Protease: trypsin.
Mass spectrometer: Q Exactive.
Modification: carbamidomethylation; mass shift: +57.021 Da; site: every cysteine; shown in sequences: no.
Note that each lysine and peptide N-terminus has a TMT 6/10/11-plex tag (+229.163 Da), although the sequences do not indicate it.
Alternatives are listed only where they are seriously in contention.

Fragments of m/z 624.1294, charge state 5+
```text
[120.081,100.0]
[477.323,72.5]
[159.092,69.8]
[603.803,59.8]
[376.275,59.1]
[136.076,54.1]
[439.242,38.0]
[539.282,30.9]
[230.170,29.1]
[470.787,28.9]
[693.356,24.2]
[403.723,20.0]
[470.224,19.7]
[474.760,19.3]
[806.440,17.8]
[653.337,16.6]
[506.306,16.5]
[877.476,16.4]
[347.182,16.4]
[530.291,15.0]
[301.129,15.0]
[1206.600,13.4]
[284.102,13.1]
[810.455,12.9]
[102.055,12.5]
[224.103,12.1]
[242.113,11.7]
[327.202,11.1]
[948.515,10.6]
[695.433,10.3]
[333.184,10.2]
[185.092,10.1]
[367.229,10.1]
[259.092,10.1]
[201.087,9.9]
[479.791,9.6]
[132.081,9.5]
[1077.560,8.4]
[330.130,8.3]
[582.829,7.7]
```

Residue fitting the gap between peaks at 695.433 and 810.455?
The spacing comes out at 115.022. That corresponds to aspartate (D), residue mass 115.027.

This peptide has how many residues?
The peptide has 23 residues.

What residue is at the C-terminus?
K, lysine.

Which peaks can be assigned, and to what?
E immonium (102.055); F immonium (120.081); Y immonium (136.076); W immonium (159.092); internal PS (185.092); internal AE (201.087); internal PSG-H2O (224.103); cleaved tag (230.170); internal PSG (242.113); internal EE (259.092); internal WN (301.129); internal AEE (330.130); b3++ (347.182); b1 (367.229); y1 (376.275); b4++ (403.723); b5++ (439.242); internal PSGID (470.224); b6++ (474.760); y2 (477.323); b2 (530.291); b7++ (539.282); y9++ (582.829); b8++ (603.803); b9++ (653.337); b3 (693.356); y4 (695.433); b4 (806.440); y5 (810.455); b5 (877.476); b6 (948.515); b7 (1077.560); b8 (1206.600)

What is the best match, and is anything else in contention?
HYYIAAEEVIWNYAPSGIDAFTK - 99%

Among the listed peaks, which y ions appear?
y1, y2, y4, y5 and y9.

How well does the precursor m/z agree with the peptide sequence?
Theory gives m/z 624.1285; the error is then +1.5 ppm.